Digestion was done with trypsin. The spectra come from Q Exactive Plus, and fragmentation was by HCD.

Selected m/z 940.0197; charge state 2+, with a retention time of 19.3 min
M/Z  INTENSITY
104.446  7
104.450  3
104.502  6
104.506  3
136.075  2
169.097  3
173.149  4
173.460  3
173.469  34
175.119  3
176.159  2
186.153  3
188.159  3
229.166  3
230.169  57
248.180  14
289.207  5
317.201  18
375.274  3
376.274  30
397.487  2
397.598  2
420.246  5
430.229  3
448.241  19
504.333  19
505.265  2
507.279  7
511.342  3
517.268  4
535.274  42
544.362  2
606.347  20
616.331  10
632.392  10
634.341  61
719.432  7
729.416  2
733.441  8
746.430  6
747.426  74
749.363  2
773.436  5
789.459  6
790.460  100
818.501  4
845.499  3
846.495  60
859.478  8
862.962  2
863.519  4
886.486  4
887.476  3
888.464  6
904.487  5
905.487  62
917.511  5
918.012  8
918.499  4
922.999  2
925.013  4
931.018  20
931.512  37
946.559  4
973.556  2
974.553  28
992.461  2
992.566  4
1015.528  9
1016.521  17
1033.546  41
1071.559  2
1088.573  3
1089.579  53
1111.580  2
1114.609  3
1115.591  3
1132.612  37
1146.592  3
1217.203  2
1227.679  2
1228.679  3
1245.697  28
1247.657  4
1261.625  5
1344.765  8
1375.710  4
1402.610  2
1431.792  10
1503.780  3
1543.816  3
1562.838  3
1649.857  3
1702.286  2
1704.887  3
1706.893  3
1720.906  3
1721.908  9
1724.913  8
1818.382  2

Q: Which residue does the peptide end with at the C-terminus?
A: Residue: lysine (K).

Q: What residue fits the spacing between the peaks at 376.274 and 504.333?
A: The step is 128.059; glutamine (Q) has residue mass 128.059 and matches it.

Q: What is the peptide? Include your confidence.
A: (+229.16)-SMSVLVQN(+0.98)GTQQK(+229.16)
How sure: 99%
Alternative assignments: none

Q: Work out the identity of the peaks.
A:
  790.460 y5
  747.426 b5
  905.487 y6
  634.341 b4
  846.495 b6
  230.169 cleaved tag
  1089.579 b8
  535.274 b3
  1033.546 y7
  1132.612 y8
  931.512 precursor-NH3²⁺
  376.274 y1
  974.553 b7
  1245.697 y9
  606.347 a4
  931.018 precursor-H2O²⁺
  448.241 b2
  504.333 y2
  317.201 b1
  1016.521 y7-NH3
  632.392 y3
  1431.792 y11
  616.331 b4-H2O
  1015.528 y7-H2O
  1344.765 y10
  733.441 y4
  507.279 a3
  719.432 a5
  888.464 y6-NH3
  289.207 a1
  773.436 y5-NH3
  420.246 a2
  1375.710 b11
  1247.657 b10
  946.559 a7
  818.501 a6
  430.229 b2-H2O
  887.476 y6-H2O
  1114.609 y8-H2O
  1146.592 b9
  1562.838 y12
  1115.591 y8-NH3
  1228.679 y9-NH3
  1227.679 y9-H2O
  1071.559 b8-H2O
  729.416 b5-H2O

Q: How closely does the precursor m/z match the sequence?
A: A theoretical m/z of 940.0216 puts the error at -2.0 ppm.